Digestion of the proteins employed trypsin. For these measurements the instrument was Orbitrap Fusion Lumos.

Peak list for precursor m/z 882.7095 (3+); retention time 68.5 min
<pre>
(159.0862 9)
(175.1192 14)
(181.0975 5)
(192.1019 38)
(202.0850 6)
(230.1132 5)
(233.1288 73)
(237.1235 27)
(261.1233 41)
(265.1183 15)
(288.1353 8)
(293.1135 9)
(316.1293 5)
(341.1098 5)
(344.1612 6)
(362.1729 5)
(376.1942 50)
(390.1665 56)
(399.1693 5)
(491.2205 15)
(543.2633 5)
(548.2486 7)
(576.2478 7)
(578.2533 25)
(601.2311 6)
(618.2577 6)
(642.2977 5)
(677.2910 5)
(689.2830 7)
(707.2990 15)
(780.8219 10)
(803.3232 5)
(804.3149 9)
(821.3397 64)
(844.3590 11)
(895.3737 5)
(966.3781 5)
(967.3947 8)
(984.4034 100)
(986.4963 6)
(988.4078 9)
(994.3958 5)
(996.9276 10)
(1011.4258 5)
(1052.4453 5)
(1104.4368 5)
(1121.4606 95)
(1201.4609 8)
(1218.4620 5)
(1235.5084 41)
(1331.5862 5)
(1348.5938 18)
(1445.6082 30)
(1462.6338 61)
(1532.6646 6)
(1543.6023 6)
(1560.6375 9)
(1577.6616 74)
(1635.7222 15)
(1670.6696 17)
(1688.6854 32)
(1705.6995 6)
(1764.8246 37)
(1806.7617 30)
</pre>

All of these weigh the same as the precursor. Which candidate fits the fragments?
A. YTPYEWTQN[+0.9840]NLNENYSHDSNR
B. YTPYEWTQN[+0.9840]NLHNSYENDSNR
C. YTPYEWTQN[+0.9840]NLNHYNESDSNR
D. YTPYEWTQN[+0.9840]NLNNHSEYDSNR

The peptide is YTPYEWTQN[+0.9840]NLNHYNESDSNR (C).

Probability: 0.85
Lower-ranked matches: YTPYEWTQNN[+0.9840]LNHYNESDSNR (prob. 0.15)
Assigned peaks for the leading candidate:
  175.1192 y1
  230.1132 internal-TQ
  233.1288 internal-PY-CO
  237.1235 a2
  261.1233 internal-PY
  265.1183 b2
  288.1353 internal-WT
  293.1135 internal-YE
  316.1293 internal-EW
  344.1612 b3-H2O
  362.1729 b3
  376.1942 y3
  390.1665 internal-PYE
  491.2205 y4
  576.2478 internal-PYEW
  578.2533 y5
  618.2577 y10^2
  677.2910 internal-PYEWT
  689.2830 y6-H2O
  707.2990 y6
  780.8219 y13-NH3^2
  803.3232 y7-H2O
  804.3149 y7-NH3
  821.3397 y7
  844.3590 y14-H2O^2
  895.3737 y15-NH3^2
  984.4034 y8
  988.4078 y16-NH3^2
  996.9276 y16^2
  1052.4453 b8-NH3
  1104.4368 y9-NH3
  1121.4606 y9
  1235.5084 y10
  1348.5938 y11
  1445.6082 y12-NH3
  1462.6338 y12
  1560.6375 y13-NH3
  1577.6616 y13
  1688.6854 y14-NH3
  1806.7617 y15